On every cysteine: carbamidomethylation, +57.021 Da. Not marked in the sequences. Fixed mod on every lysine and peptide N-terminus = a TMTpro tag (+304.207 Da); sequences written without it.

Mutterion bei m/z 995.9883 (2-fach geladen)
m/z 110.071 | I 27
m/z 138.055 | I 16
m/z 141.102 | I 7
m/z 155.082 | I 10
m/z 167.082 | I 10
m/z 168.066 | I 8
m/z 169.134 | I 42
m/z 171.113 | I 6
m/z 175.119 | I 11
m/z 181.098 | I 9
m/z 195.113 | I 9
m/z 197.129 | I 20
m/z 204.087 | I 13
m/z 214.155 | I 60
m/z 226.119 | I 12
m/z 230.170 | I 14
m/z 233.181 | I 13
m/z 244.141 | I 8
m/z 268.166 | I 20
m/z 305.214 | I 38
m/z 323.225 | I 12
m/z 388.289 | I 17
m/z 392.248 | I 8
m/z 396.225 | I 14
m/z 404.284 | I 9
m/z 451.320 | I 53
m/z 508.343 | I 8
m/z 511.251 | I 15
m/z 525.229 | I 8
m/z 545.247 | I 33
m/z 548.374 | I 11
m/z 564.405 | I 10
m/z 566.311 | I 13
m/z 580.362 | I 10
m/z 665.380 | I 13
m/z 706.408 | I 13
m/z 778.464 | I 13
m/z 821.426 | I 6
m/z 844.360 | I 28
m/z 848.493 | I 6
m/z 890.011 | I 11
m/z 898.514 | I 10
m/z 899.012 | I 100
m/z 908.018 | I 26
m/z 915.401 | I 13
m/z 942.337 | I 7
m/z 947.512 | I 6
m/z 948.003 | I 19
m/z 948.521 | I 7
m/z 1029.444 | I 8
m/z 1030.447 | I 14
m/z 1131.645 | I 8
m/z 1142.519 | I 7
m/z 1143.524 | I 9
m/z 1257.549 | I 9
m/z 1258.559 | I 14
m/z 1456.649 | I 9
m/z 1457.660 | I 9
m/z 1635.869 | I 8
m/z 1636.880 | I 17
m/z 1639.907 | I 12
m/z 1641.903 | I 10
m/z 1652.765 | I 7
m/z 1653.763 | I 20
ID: SSSVLS[+79.9663]LEGS[+79.9663]EK, probability 0.90
Modifications: phosphorylation on S6 and phosphorylation on S10; Formula: C66[13C]14H139N15[15N]4O34P2; Precursor mass error: +3.1 ppm; Backbone bonds with an ion: 6 of 11; Protein match: Pleckstrin homology domain-containing family G member 3 (PLEKHG3, A1L390); Observed mass: 1989.962 Da; Order not shown by the fragments: S6-S10
Matched peaks:
  305.214 tag ion
  392.248 b1
  451.320 y1
  566.311 b3
  580.362 y2
  665.380 b4
  706.408 y4-H3PO4
  778.464 b5

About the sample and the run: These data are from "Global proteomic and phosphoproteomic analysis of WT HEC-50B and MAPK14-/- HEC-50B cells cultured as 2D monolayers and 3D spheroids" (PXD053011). Organism(s): Homo sapiens. Conditions of this sample: strain: HEC-50B; material: cells; time: 12 days culture; extract: phosphopeptides (Fe-NTA enrichment); mixed conditions: wild type and MAPK14 knockout, 2D monolayer and 3D spheroid; fraction: 3. The protease used was trypsin. Fragmentation was carried out by HCD, with Orbitrap Exploris 480 as the instrument.